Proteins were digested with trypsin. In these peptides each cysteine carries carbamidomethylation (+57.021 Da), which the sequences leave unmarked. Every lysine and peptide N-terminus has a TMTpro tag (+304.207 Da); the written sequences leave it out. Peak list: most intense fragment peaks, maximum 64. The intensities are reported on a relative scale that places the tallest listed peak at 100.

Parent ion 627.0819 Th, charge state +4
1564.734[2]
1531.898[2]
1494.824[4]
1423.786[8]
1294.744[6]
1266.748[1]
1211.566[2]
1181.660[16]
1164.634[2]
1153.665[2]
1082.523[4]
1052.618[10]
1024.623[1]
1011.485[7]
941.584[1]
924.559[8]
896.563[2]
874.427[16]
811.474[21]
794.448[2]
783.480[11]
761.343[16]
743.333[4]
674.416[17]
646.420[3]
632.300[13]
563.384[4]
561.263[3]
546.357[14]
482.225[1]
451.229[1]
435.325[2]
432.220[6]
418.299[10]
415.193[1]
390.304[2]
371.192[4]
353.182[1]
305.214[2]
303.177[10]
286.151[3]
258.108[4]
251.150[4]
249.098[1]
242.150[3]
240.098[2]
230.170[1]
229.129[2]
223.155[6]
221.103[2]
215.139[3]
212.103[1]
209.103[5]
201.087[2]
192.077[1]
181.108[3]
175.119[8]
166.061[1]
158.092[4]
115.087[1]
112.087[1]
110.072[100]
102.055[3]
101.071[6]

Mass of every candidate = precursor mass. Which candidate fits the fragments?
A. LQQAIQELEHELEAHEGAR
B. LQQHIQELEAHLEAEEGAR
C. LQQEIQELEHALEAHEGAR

Candidate B, LQQHIQELEAHLEAEEGAR. The b and y ions that match come to 8 for A, 20 for B and 6 for C.

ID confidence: 99%
Fragment annotation: 175.119 = y1; 303.177 = y3; 432.220 = y4; 561.263 = y5; 632.300 = y6; 761.343 = y7; 874.427 = y8; 1011.485 = y9; 1082.523 = y10; 1211.566 = y11; 418.299 = b1; 546.357 = b2; 674.416 = b3; 811.474 = b4; 924.559 = b5; 1052.618 = b6; 1181.660 = b7; 1294.744 = b8; 1423.786 = b9; 1494.824 = b10; 158.092 = y1-NH3; 229.129 = y2-NH3; 286.151 = y3-NH3; 415.193 = y4-NH3; 743.333 = y7-H2O; 1564.734 = y14-NH3; 794.448 = b4-NH3; 1164.634 = b7-NH3; 390.304 = a1; 646.420 = a3; 783.480 = a4; 896.563 = a5; 1024.623 = a6; 1153.665 = a7; 1266.748 = a8; 181.108 = internal AH-CO; 201.087 = internal EA; 209.103 = internal AH; 223.155 = internal HI-CO; 240.098 = internal QE-H2O; 242.150 = internal IQ; 251.150 = internal HI; 258.108 = internal QE; 353.182 = internal IQE-H2O; 371.192 = internal IQE; 451.229 = internal LEAH; 101.071 = immonium Q; 102.055 = immonium E; 110.072 = immonium H; 112.087 = immonium R-NH3; 305.214 = tag ion